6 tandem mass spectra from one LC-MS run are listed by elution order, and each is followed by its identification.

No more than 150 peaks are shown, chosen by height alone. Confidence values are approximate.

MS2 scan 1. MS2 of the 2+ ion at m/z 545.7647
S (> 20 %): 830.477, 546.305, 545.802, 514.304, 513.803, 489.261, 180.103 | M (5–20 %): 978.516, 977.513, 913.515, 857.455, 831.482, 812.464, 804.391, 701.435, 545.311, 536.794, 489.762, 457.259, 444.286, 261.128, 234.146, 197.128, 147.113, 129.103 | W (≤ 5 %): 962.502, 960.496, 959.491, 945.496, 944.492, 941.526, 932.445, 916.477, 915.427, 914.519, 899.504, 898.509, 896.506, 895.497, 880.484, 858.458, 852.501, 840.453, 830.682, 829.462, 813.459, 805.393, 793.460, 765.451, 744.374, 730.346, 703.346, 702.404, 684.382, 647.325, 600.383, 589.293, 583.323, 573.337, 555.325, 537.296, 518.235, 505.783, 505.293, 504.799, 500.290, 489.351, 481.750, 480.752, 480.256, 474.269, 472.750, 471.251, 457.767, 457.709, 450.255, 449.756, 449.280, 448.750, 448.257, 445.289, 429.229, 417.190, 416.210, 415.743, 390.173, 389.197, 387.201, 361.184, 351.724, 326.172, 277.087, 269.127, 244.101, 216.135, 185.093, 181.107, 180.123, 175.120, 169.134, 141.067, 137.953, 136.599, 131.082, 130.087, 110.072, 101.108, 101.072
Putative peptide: GTQTNDLGER
Est. probability: 0.90
Runners-up: none found
Order taken from the database: G1-T2, G8-E9
Peak assignments:
ion	m/z
y1+	175.120
y3+	361.184
y4+	474.269
y5+	589.293
y6+	703.346
y7+	804.391
y8+	932.445
b7+	730.346
y8-NH3+	915.427
b2-H2O+	141.067
b3-H2O+	269.127
a2+	131.082
immonium Q	101.072
y7+ iso1	805.393

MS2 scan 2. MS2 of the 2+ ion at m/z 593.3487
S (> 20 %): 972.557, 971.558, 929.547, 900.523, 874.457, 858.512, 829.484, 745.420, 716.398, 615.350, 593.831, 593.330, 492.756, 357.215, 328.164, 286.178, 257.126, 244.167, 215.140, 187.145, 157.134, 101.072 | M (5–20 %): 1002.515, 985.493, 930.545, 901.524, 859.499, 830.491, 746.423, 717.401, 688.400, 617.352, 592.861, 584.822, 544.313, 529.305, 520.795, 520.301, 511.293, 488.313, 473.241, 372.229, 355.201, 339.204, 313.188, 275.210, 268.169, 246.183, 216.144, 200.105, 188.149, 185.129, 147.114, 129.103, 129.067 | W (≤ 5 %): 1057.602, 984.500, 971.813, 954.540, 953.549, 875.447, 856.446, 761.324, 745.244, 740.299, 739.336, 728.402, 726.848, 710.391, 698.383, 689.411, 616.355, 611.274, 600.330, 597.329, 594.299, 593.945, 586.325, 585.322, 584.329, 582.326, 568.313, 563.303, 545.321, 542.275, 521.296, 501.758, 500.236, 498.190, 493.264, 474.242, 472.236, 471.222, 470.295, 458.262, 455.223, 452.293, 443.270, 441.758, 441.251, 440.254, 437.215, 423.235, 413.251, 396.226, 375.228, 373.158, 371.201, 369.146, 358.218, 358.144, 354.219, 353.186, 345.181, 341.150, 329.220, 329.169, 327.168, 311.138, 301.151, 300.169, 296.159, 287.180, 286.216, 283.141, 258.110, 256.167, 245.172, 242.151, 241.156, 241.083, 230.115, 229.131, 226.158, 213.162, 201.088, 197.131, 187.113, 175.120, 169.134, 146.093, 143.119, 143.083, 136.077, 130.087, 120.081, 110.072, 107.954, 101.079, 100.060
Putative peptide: TLAAITATAQPK
Est. probability: 0.99
Runners-up: none found
Order taken from the database: T1-L2, T8-A9
Peak assignments:
ion	m/z
y1+	147.114
y2+	244.167
y3+	372.229
y5+	544.313
y6+	615.350
y7+	716.398
y8+	829.484
y9+	900.523
y10+	971.558
b2+	215.140
b3+	286.178
b4+	357.215
y1-H2O+	129.103
y1-NH3+	130.087
y2-H2O+	226.158
y3-H2O+	354.219
y3-NH3+	355.201
y7-H2O+	698.383
y10-H2O+	953.549
y10-NH3+	954.540
b2-H2O+	197.131
b3-H2O+	268.169
b4-H2O+	339.204
b5-H2O+	452.293
a2+	187.145
a4+	329.220
internal-AA	143.083
internal-LA-CO	157.134
internal-LA	185.129
internal-AQ	200.105
internal-LAA	256.167
internal-TAQ-H2O	283.141
internal-TAQ	301.151
internal-TATA	345.181
immonium Q	101.072
a2+ iso1	188.149
b2+ iso1	216.144
y2+ iso1	245.172
b3+ iso1	287.180
b4+ iso1	358.218
y5+ iso1	545.321
y6+ iso1	616.355
y7+ iso1	717.401
y8+ iso1	830.491
y9+ iso1	901.524
y10+ iso1	972.557

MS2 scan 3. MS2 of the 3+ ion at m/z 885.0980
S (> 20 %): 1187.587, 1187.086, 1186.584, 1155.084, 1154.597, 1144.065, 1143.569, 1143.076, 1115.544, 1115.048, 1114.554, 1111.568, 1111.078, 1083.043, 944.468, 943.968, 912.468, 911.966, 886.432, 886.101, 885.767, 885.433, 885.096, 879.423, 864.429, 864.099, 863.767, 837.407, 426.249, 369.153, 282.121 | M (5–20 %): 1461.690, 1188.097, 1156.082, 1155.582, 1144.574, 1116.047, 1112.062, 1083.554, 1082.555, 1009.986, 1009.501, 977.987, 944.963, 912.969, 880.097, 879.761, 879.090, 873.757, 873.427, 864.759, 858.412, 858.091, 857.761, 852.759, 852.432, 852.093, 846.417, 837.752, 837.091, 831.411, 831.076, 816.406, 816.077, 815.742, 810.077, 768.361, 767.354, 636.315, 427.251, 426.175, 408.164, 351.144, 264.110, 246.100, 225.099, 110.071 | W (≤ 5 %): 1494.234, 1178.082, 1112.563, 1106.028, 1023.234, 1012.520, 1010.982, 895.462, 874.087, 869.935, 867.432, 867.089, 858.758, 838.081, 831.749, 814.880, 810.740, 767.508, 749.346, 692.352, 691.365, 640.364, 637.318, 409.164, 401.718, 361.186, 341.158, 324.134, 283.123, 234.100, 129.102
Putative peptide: GSHSGPLMPVSM(ox)QQATPSRFDGPPR
Est. probability: 0.90
Runners-up: none found
Order taken from the database: G1-H3, P6-L7, P9-D21, G22-R25
Peak assignments:
ion	m/z
y4+	426.249
y17++	943.968
y20++	1114.554
y21++	1143.076
y22++	1186.584
b3+	282.121
b4+	369.153
b5+	426.175
b7+	636.315
b8+	767.354
y10-H2O+	1111.568
y17-CH4SO++	911.966
y20-CH4SO++	1082.555
b3-H2O+	264.110
b4-H2O+	351.144
b5-H2O+	408.164
b8-H2O+	749.346
a4+	341.158
precursor-CH4SO+++	863.767
precursor-H2O+++	879.090
precursor-NH3+++	879.423
precursor+++	885.096
internal-SH	225.099
immonium H	110.071
b3+ iso1	283.123
b5-H2O+ iso1	409.164
y4+ iso1	427.251
b7+ iso1	637.318
b8+ iso1	768.361
precursor-CH4SO+++ iso1	864.099
precursor-CH4SO+++ iso2	864.429
precursor-CH4SO+++ iso3	864.759
precursor-NH3+++ iso1	879.761
precursor-NH3+++ iso2	880.097
precursor+++ iso1	885.433
precursor+++ iso2	885.767
precursor+++ iso3	886.101
y17-CH4SO++ iso1	912.468
y17-CH4SO++ iso2	912.969
y17++ iso1	944.468
y17++ iso2	944.963
y10-H2O+ iso1	1112.563
y20++ iso1	1115.048
y20++ iso2	1115.544
y20++ iso3	1116.047
y21++ iso1	1143.569
y21++ iso2	1144.065
y21++ iso3	1144.574
y22++ iso1	1187.086
y22++ iso2	1187.587
y22++ iso3	1188.097

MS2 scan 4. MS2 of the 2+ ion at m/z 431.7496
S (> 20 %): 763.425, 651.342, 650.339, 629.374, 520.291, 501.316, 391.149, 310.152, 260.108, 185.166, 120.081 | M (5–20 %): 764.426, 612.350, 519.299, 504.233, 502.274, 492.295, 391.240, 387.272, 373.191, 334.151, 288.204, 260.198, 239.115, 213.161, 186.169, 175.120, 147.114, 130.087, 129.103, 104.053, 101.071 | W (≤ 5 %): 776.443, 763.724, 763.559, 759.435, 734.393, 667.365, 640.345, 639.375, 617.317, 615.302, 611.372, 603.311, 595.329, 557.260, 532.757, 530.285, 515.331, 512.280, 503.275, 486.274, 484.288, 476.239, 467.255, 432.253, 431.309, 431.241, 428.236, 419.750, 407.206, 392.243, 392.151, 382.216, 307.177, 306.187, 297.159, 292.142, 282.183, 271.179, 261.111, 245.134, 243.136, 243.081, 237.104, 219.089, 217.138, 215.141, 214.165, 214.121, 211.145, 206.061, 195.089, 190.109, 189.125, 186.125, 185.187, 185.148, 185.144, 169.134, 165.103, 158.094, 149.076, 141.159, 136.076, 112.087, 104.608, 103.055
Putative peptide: VLMQMLK
Est. probability: 0.99
Runners-up: none found
Order taken from the database: none
Peak assignments:
ion	m/z
y1+	147.114
y2+	260.198
y3+	391.240
y4+	519.299
y5+	650.339
y6+	763.425
y6++	382.216
b2+	213.161
y1-H2O+	129.103
y1-NH3+	130.087
y4-NH3+	502.274
a2+	185.166
internal-LMQ	373.191
internal-MQM	391.149
internal-LMQM	504.233
immonium Q	101.071
immonium M	104.053
a2+ iso1	186.169
b2+ iso1	214.165
internal-MQM iso1	392.151
y3+ iso1	392.243
y4-NH3+ iso1	503.275
y5+ iso1	651.342
y6+ iso1	764.426
Probably co-isolated: THAPLFQNVLR/3 at m/z 432.58, with y1+ 175.120, b2+ 239.115, y2+ 288.204, b3+ 310.152, y3+ 387.272, b4+ 407.206, y4+ 501.316, b5+ 520.291, y5+ 629.374, b6+ 667.365, y6+ 776.443

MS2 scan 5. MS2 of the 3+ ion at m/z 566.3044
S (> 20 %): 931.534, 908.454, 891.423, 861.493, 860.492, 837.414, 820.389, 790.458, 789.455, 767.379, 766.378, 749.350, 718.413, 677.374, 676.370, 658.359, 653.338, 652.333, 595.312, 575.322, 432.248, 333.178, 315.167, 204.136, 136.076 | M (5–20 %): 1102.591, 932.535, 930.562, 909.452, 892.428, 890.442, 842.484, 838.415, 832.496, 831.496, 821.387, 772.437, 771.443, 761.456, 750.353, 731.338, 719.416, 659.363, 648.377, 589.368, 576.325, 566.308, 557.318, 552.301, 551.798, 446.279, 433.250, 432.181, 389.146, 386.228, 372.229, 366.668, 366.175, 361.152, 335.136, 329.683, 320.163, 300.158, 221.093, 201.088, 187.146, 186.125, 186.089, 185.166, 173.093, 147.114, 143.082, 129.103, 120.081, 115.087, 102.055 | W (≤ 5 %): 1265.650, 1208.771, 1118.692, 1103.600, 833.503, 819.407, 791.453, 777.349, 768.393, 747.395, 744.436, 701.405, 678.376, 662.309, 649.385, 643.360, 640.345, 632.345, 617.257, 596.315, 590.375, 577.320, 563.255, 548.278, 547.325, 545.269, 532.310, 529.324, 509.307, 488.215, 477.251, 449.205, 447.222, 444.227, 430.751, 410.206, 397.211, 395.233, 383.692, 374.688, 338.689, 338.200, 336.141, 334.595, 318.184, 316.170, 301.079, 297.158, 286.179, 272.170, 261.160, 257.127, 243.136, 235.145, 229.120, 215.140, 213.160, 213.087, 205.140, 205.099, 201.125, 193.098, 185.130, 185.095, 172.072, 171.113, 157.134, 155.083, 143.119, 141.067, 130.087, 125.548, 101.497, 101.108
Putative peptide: KGFLETLAANGYVEGK
Est. probability: 0.99
Runners-up: none found
Order taken from the database: K1-G2, F3-L4
Peak assignments:
ion	m/z
y1+	147.114
y2+	204.136
y3+	333.178
y4+	432.248
y5+	595.312
y6+	652.333
y7+	766.378
y7++	383.692
y8+	837.414
y9+	908.454
b2+	186.125
b4+	446.279
b5+	575.322
b6+	676.370
b6++	338.689
b7+	789.455
b7++	395.233
b8+	860.492
b8++	430.751
b9+	931.534
b11+	1102.591
b11++	551.798
b12+	1265.650
b14++	747.395
y1-H2O+	129.103
y1-NH3+	130.087
y3-H2O+	315.167
y7-NH3+	749.350
y7-H2O++	374.688
y8-H2O+	819.407
y8-NH3+	820.389
y8-H2O++	410.206
y9-H2O+	890.442
y9-NH3+	891.423
b6-H2O+	658.359
b6-H2O++	329.683
b7-H2O+	771.443
b7-H2O++	386.228
b8-H2O+	842.484
a1+	101.108
a5+	547.325
a6+	648.377
a7+	761.456
a8+	832.496
precursor+++	566.308
internal-AA-CO	115.087
internal-AA	143.082
internal-LA-CO	157.134
internal-NG	172.072
internal-LA	185.130
internal-AN	186.089
internal-TL-CO	187.146
internal-GY-CO	193.098
internal-VE-CO	201.125
internal-GF	205.099
internal-TL	215.140
internal-GY	221.093
internal-VE	229.120
internal-LE	243.136
internal-AAN	257.127
internal-FL	261.160
internal-TLA	286.179
internal-GFL	318.184
internal-GYV	320.163
internal-NGY	335.136
internal-GYVE	449.205
immonium E	102.055
immonium F	120.081
immonium Y	136.076
y2+ iso1	205.140
y3-H2O+ iso1	316.170
internal-NGY iso1	336.141
y4+ iso1	433.250
b11++ iso1	552.301
b5+ iso1	576.325
y5+ iso1	596.315
a6+ iso1	649.385
y6+ iso1	653.338
b6-H2O+ iso1	659.363
b6+ iso1	677.374
b6+ iso2	678.376
y7-NH3+ iso1	750.353
y7+ iso1	767.379
b7+ iso1	790.458
y8-NH3+ iso1	821.387
a8+ iso1	833.503
y8+ iso1	838.415
b8+ iso1	861.493
y9-NH3+ iso1	892.428
y9+ iso1	909.452
b9+ iso1	932.535
b11+ iso1	1103.600
Probably co-isolated: AEVIESLLTR/2 at m/z 565.83, with b2+ 201.088, b3+ 300.158, y5+ 589.368, y6+ 718.413, y7+ 831.496, y8+ 930.562

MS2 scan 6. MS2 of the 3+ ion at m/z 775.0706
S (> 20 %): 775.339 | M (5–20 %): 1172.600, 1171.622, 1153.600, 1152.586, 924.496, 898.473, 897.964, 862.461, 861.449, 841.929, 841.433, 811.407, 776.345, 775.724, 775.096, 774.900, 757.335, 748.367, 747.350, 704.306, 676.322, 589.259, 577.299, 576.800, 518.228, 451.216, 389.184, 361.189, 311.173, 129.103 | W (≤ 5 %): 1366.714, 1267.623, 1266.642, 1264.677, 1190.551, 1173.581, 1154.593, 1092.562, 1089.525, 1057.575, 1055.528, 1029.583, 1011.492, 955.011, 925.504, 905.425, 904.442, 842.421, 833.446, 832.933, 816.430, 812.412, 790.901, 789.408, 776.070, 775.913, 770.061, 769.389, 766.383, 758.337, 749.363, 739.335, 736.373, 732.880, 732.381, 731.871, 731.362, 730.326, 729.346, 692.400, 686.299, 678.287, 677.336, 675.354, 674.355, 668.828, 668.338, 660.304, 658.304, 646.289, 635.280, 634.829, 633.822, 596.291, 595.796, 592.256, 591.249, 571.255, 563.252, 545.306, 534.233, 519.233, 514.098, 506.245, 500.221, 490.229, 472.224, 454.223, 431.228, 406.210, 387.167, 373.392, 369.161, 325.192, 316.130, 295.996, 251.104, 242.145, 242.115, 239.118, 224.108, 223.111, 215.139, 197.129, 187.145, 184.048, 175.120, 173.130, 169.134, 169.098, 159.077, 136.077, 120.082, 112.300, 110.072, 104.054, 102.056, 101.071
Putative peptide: ERGYEIIPVNPMIHEALGER
Est. probability: 0.99
Runners-up: none found
Order taken from the database: E1-Y4, P8-V9, A16-L17, G18-E19
Peak assignments:
ion	m/z
y1+	175.120
y3+	361.189
y5+	545.306
y6+	674.355
y7+	811.407
y7++	406.210
y8+	924.496
y9+	1055.528
y10+	1152.586
y10++	576.800
y11+	1266.642
y11++	633.822
y13++	731.871
b4+	506.245
b5+	635.280
b6+	748.367
b7+	861.449
b7++	431.228
b9+	1057.575
b10+	1171.622
b14-H2O++	816.430
a1+	102.056
a9+	1029.583
precursor-NH3+++	769.389
internal-PVN	311.173
immonium M	104.054
immonium H	110.072
immonium Y	136.077
y10++ iso1	577.299
y6+ iso1	675.354
y7+ iso1	812.412
y8+ iso1	925.504

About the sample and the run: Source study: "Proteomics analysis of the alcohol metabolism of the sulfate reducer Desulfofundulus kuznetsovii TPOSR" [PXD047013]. The sample analysed here came from Desulfofundulus sp. TPOSR. Experimental condition: strain: TPOSR (DSM 110707); genome: GCF_011393055.1; material: cells; treatment: lactate (20 mM) as electron donor; time: mid-exponential phase. Protein cleavage by trypsin. Note that the data were acquired on Orbitrap Exploris 480 with HCD fragmentation.